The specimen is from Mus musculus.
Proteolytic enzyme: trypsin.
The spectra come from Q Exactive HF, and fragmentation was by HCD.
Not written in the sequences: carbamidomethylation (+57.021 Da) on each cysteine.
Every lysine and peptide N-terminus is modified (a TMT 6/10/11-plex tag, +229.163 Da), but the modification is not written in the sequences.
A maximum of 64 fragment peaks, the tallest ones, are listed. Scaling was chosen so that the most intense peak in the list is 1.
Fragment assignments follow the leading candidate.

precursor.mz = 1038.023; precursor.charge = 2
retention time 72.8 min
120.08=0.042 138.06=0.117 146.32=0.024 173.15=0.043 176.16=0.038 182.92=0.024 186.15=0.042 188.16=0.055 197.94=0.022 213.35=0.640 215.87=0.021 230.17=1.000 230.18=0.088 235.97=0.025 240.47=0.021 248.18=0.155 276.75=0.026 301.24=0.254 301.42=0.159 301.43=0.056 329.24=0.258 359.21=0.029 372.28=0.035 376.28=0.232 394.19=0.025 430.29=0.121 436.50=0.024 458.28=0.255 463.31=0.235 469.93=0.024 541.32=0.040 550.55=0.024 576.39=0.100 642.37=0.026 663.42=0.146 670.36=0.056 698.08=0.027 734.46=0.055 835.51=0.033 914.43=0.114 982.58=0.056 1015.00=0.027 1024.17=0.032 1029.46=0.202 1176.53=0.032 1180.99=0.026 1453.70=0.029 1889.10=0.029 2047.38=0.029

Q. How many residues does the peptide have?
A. Its length is 14 residues.

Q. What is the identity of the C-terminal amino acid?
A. Lysine, i.e. K.

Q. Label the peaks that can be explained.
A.
- 120.08: immonium F
- 230.17: tag ion
- 301.24: a1
- 329.24: b1
- 376.28: y1
- 430.29: a2
- 458.28: b2
- 463.31: y2
- 541.32: b3-CH4SO
- 576.39: y3
- 663.42: y4
- 670.36: b4-CH4SO
- 734.46: y5
- 835.51: y6
- 914.43: b6-CH4SO
- 982.58: y7
- 1029.46: b7-CH4SO
- 1176.53: b8-CH4SO

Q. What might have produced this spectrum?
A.
#1 VEM[Oxidation]EEDDFTASLSK [0.99]

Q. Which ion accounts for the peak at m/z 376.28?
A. For m/z 376.28, the assignment is y1: the last residue (K), charge 1+.

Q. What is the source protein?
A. Voltage-dependent calcium channel subunit alpha-2/delta-1 (Cacna2d1, O08532), residues 958 to 971.

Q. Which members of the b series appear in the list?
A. b1 and b2.

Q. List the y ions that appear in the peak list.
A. y1, y2, y3, y4, y5, y6 and y7.